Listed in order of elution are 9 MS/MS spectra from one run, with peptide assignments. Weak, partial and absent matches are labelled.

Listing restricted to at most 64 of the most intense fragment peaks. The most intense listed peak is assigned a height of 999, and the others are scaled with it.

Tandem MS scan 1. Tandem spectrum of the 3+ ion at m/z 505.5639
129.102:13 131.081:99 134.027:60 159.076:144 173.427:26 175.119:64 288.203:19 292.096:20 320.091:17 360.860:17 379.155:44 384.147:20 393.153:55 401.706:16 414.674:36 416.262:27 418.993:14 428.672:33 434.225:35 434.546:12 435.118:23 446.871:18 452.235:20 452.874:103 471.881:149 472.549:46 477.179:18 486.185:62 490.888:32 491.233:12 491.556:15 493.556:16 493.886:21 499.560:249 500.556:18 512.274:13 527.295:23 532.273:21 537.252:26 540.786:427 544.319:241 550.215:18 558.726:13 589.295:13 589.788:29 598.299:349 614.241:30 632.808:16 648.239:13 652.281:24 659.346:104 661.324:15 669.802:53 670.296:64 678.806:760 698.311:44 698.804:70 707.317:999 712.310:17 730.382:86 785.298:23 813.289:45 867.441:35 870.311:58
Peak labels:
  175.119 y1 +R
  288.203 y2 +I
  416.262 y3 +Q
  544.319 y4 +Q
  659.346 y5 +D
  730.382 y6 +A
  867.441 y7 +H
  434.225 y7²⁺
  512.274 y8²⁺ +R
  540.786 y9²⁺ +G
  598.299 y10²⁺ +D
  678.806 y11²⁺ +C[+58.0055]
  452.874 y11³⁺
  707.317 y12²⁺ +G
  471.881 y12³⁺
  159.076 b2 +TG
  320.091 b3 +C[+58.0055]
  435.118 b4 +D
  648.239 b6 +GR
  785.298 b7 +H
  393.153 b7²⁺
  428.672 b8²⁺ +A
  486.185 b9²⁺ +D
  550.215 b10²⁺ +Q
  614.241 b11²⁺ +Q
  527.295 y4-NH3
  532.273 y9-NH3²⁺
  589.295 y10-H2O²⁺
  589.788 y10-NH3²⁺
  669.802 y11-H2O²⁺
  670.296 y11-NH3²⁺
  698.311 y12-H2O²⁺
  698.804 y12-NH3²⁺
  384.147 b7-H2O²⁺
  477.179 b9-H2O²⁺
  131.081 a2
  292.096 a3
  499.560 p-H2O³⁺
Hits:
* TGC[+58.0055]DGRHADQQIR (very likely, 90%)

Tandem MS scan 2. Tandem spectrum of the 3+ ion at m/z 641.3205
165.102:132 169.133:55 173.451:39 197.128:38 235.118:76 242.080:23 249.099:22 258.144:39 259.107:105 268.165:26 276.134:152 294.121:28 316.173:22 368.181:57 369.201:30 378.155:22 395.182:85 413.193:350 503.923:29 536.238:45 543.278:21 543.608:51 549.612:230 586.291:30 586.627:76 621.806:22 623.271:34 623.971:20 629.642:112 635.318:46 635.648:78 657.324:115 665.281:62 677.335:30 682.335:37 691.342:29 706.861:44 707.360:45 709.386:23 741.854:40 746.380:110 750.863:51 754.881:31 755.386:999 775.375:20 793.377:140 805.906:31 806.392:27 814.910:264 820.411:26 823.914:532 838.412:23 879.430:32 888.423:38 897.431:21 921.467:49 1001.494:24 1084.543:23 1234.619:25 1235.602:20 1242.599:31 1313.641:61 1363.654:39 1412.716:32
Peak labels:
  536.238 y4
  665.281 y5 +E
  793.377 y6 +K
  921.467 y7 +K
  1084.543 y8 +Y
  1242.599 y10 +GT
  621.806 y10²⁺
  1313.641 y11 +A
  657.324 y11²⁺
  1412.716 y12 +V
  706.861 y12²⁺
  755.386 y13²⁺ +P
  503.923 y13³⁺
  549.612 y14³⁺ +H
  276.134 b2 +FQ
  413.193 b3 +H
  838.412 b8
  1001.494 b9 +Y
  823.914 b14²⁺
  888.423 b15²⁺ +E
  258.144 y2-H2O
  775.375 y6-H2O
  746.380 y13-H2O²⁺
  259.107 b2-NH3
  395.182 b3-H2O
  820.411 b8-H2O
  814.910 b14-H2O²⁺
  879.430 b15-H2O²⁺
  635.318 p-H2O³⁺
  635.648 p-NH3³⁺
  169.133 internal-PV-CO
  197.128 internal-PV
  235.118 internal-HP
  268.165 internal-PVA
  707.360 y12²⁺ M+1
Hits:
* FQHPVAGTYKKEC[+58.0055]VEK (very likely, 90%)

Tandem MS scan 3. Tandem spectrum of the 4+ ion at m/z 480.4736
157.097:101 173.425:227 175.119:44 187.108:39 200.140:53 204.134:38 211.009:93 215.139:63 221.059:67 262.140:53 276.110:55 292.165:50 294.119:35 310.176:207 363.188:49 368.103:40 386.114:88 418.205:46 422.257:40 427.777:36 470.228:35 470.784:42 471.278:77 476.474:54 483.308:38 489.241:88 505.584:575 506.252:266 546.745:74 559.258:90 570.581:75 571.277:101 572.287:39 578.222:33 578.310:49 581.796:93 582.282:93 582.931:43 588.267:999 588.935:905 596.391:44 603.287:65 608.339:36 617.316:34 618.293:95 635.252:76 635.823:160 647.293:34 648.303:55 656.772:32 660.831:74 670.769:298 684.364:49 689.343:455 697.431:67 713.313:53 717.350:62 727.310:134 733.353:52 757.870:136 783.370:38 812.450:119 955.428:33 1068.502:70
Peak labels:
  310.176 y2 +YK
  608.339 y5 +NAI
  581.796 y10²⁺
  617.316 y11²⁺ +A
  660.831 y12²⁺ +S
  689.343 y13²⁺ +G
  757.870 y14²⁺ +H
  505.584 y14³⁺
  559.258 y15³⁺ +C[+58.0055]
  588.267 y16³⁺ +S
  157.097 b2 +GV
  292.165 y2-H2O
  368.103 internal-SC[+58.0055]H-H2O
  386.114 internal-SC[+58.0055]H
Hits:
* GVSC[+58.0055]HGSAPERGDNAIYK (very likely, 90%)

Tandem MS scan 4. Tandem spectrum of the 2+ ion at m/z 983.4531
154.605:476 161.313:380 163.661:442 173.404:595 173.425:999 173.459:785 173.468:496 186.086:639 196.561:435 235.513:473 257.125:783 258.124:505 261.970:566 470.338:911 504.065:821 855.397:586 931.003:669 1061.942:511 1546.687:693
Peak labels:
  470.338 y4
  855.397 y14²⁺
  186.086 b2 +NA
  257.125 b3 +A
Hits:
* NAAYFC[+58.0055]TNDAHTEPLLK (toss-up, 60%)

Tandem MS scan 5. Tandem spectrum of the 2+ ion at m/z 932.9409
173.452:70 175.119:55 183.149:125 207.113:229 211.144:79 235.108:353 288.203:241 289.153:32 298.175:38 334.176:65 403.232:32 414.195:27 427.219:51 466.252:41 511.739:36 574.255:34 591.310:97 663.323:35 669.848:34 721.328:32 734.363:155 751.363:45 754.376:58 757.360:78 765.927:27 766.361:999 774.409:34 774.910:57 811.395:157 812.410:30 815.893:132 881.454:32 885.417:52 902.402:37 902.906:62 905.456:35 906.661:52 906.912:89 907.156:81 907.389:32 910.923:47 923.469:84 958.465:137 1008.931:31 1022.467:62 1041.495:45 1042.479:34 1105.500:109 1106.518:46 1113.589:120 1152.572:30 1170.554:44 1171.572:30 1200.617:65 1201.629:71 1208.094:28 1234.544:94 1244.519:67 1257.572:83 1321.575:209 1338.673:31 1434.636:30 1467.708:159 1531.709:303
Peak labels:
  175.119 y1 +R
  288.203 y2 +L
  403.232 y3 +D
  591.310 y5 +ST
  754.376 y6 +Y
  811.395 y7 +G
  958.465 y8 +F
  1105.500 y9 +M[Oxidation]
  1234.544 y10 +E
  1321.575 y11 +S
  1531.709 y13 +PL
  766.361 y13²⁺
  815.893 y14²⁺ +V
  235.108 b2 +AY
  334.176 b3 +V
  1041.495 y9-CH4SO
  1257.572 y11-CH4SO
  1467.708 y13-CH4SO
  734.363 y13-CH4SO²⁺
  757.360 y13-H2O²⁺
  207.113 a2
  183.149 internal-PL-CO
  211.144 internal-PL
  298.175 internal-PLS
  427.219 internal-PLSE
  574.255 internal-PLSEM[Oxidation]
  721.328 internal-PLSEM[Oxidation]F
Hits:
* AYVPLSEM[Oxidation]FGYSTDLR (near certain, 99%)
Modified residues: oxidation on M8
Molecular formula: C84H125N19O27S
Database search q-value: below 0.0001

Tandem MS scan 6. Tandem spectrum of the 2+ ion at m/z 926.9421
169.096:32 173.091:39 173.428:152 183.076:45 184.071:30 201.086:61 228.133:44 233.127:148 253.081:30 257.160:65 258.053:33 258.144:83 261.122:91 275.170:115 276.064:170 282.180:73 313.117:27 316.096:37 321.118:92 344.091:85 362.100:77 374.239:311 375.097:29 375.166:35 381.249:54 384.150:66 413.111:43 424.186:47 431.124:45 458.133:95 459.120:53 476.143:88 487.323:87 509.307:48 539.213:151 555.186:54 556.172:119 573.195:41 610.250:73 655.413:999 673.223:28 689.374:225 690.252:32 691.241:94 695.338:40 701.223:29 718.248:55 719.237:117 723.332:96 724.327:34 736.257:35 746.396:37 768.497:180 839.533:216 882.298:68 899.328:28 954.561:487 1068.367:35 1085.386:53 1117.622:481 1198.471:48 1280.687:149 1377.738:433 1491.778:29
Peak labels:
  275.170 y2 +QK
  374.239 y3 +V
  487.323 y4 +I
  655.413 y6 +PA
  768.497 y7 +L
  839.533 y8 +A
  954.561 y9 +D
  1117.622 y10 +Y
  1280.687 y11 +Y
  1377.738 y12 +P
  689.374 y12²⁺
  1491.778 y13 +N
  746.396 y13²⁺
  201.086 b2 +EA
  362.100 b3 +C[+58.0055]
  476.143 b4 +N
  573.195 b5 +P
  736.257 b6 +Y
  899.328 b7 +Y
  1085.386 b9 +DA
  1198.471 b10 +L
  257.160 y2-H2O
  258.144 y2-NH3
  183.076 b2-H2O
  344.091 b3-H2O
  458.133 b4-H2O
  459.120 b4-NH3
  555.186 b5-H2O
  556.172 b5-NH3
  718.248 b6-H2O
  719.237 b6-NH3
  882.298 b7-NH3
  1068.367 b9-NH3
  173.091 a2
  169.096 internal-PA
  228.133 internal-VQ
  233.127 internal-PY-CO
  261.122 internal-PY
  276.064 internal-C[+58.0055]N
  282.180 internal-ALP
  375.166 internal-NPY
  381.249 internal-PAIV
  424.186 internal-PYY
  509.307 internal-PAIVQ
  539.213 internal-PYYD
  610.250 internal-PYYDA
  723.332 internal-PYYDAL
Hits:
* EAC[+58.0055]NPYYDALPAIVQK (very likely, 90%)
Species: [Clostridium] asparagiforme

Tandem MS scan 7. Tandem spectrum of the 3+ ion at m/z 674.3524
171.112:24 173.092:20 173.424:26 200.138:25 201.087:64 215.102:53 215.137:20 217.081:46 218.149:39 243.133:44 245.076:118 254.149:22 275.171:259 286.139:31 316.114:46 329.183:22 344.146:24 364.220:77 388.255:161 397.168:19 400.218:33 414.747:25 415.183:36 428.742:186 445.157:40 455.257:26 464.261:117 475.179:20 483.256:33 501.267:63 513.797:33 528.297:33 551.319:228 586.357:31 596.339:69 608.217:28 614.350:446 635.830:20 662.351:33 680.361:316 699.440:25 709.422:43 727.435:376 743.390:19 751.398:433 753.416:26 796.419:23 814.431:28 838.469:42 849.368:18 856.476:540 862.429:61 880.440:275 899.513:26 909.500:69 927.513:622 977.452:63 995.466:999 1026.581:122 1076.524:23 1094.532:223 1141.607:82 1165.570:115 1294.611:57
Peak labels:
  218.149 y2 +AK
  275.171 y3 +G
  388.255 y4 +L
  551.319 y5 +Y
  680.361 y6 +E
  751.398 y7 +A
  880.440 y8 +E
  995.466 y9 +D
  1094.532 y10 +V
  1165.570 y11 +A
  1294.611 y12 +E
  200.138 b2 +KA
  329.183 b3 +E
  400.218 b4 +A
  501.267 b5 +T
  614.350 b6 +L
  727.435 b7 +I
  364.220 b7²⁺
  856.476 b8 +E
  428.742 b8²⁺
  927.513 b9 +A
  464.261 b9²⁺
  1026.581 b10 +V
  513.797 b10²⁺
  1141.607 b11 +D
  635.830 b12²⁺ +E
  662.351 y6-H2O
  862.429 y8-H2O
  977.452 y9-H2O
  1076.524 y10-H2O
  483.256 b5-H2O
  596.339 b6-H2O
  709.422 b7-H2O
  838.469 b8-H2O
  909.500 b9-H2O
  455.257 b9-H2O²⁺
  586.357 a6
  699.440 a7
  899.513 a9
  171.112 internal-AV
  173.092 internal-AT
  201.087 internal-AE
  215.102 internal-VD
  215.137 internal-TL
  217.081 internal-DE-CO
  243.133 internal-IE
  245.076 internal-DE
  286.139 internal-AVD
  316.114 internal-DEA
  344.146 internal-VDE
  415.183 internal-EAVD
  445.157 internal-DEAE
Hits:
* KAEATLIEAVDEAEYLGAK (near certain, 99%)
Modified residues: none
Molecular formula: C89H145N21O32
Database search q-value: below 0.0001
Species: Enterocloster citroniae

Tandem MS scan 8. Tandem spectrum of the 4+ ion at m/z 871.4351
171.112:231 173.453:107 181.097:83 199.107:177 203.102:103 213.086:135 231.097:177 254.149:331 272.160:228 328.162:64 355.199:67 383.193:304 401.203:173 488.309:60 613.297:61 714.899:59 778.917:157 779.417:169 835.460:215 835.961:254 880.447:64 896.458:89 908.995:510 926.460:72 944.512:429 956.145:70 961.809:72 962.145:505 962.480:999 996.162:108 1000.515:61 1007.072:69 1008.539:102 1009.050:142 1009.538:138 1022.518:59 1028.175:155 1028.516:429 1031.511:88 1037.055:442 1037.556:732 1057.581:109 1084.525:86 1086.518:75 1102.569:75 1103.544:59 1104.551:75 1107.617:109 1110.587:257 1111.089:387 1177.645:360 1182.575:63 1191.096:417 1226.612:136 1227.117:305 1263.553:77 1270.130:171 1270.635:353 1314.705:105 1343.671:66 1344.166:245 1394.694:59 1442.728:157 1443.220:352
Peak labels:
  488.309 y4
  1177.645 y10
  1314.705 y11 +H
  778.917 y13²⁺ +EL
  835.460 y14²⁺ +L
  908.995 y15²⁺ +F
  944.512 y16²⁺ +A
  1008.539 y17²⁺ +Q
  1037.055 y18²⁺ +G
  1110.587 y19²⁺ +F
  1191.096 y20²⁺ +C[+58.0055]
  1226.612 y21²⁺ +A
  1270.130 y22²⁺ +S
  1343.671 y23²⁺ +F
  962.145 y25³⁺ +PT
  1028.175 y27³⁺ +PT
  171.112 b2 +GI
  272.160 b3 +T
  401.203 b4 +E
  1031.511 b10
  1263.553 b12 +AC[+58.0055]
  1182.575 y20-NH3²⁺
  254.149 b3-H2O
  383.193 b4-H2O
  926.460 b9-H2O
  1084.525 b11-H2O
  181.097 internal-PT-H2O
  199.107 internal-PT
  203.102 internal-TE-CO
  213.086 internal-TE-H2O
  231.097 internal-TE
  779.417 y13²⁺ M+1
  835.961 y14²⁺ M+1
  962.480 y25³⁺ M+1
  1028.516 y27³⁺ M+1
  1037.556 y18²⁺ M+1
  1111.089 y19²⁺ M+1
  1227.117 y21²⁺ M+1
  1270.635 y22²⁺ M+1
Hits:
* GITEPTPTFSAC[+58.0055]FGQAFLELHPTKYAEELVK (very likely, 90%)

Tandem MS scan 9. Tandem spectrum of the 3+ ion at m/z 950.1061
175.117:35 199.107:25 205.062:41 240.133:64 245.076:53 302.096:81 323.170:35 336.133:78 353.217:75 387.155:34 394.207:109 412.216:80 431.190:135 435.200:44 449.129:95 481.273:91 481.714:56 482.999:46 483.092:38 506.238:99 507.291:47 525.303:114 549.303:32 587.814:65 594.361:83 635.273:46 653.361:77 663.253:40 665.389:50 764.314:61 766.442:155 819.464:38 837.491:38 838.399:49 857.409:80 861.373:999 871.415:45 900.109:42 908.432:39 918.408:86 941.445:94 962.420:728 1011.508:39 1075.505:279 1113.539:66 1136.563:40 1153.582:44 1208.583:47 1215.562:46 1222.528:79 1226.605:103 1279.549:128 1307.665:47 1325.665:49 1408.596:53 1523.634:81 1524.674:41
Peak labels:
  175.117 y1 +R
  336.133 y2 +C[+58.0055]
  435.200 y3 +V
  506.238 y4 +A
  635.273 y5 +E
  764.314 y6 +E
  861.373 y7 +P
  431.190 y7²⁺
  962.420 y8 +T
  481.714 y8²⁺
  1075.505 y9 +I
  1222.528 y10 +M[+15.9949]
  1279.549 y11 +G
  1408.596 y12 +E
  1523.634 y13 +D
  412.216 b5
  525.303 b6 +I
  653.361 b7 +Q
  766.442 b8 +I
  837.491 b9 +A
  1113.539 b11 +C[+58.0055]D
  1226.605 b12 +L
  1325.665 b13 +V
  1215.562 y11-CH4SO
  323.170 b4-H2O
  394.207 b5-H2O
  507.291 b6-H2O
  819.464 b9-H2O
  1208.583 b12-H2O
  1307.665 b13-H2O
  199.107 internal-TP
  205.062 internal-GM[+15.9949]
  240.133 internal-APA
  245.076 internal-DE
  302.096 internal-DEG
  353.217 internal-PAAI
  449.129 internal-DEGM[+15.9949]
  481.273 internal-PAAIQ
  594.361 internal-PAAIQI
Hits:
* TAPAAIQIAC[+58.0055]DLVDEGM[+15.9949]ITPEEAVC[+58.0055]R (very likely, 90%)

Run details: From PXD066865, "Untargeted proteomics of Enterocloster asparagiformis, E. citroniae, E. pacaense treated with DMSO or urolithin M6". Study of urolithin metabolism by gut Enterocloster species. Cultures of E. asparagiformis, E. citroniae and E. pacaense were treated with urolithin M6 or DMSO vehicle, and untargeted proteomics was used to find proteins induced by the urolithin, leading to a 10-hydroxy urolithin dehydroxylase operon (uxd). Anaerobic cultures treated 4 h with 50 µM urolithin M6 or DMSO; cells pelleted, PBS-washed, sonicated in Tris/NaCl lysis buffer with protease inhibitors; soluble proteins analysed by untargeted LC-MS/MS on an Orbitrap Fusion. Experimental condition: material: cell lysate; treatment: vehicle (DMSO); time: 4 h. The proteins had been digested by trypsin. Measurements were performed with Orbitrap Fusion as the instrument.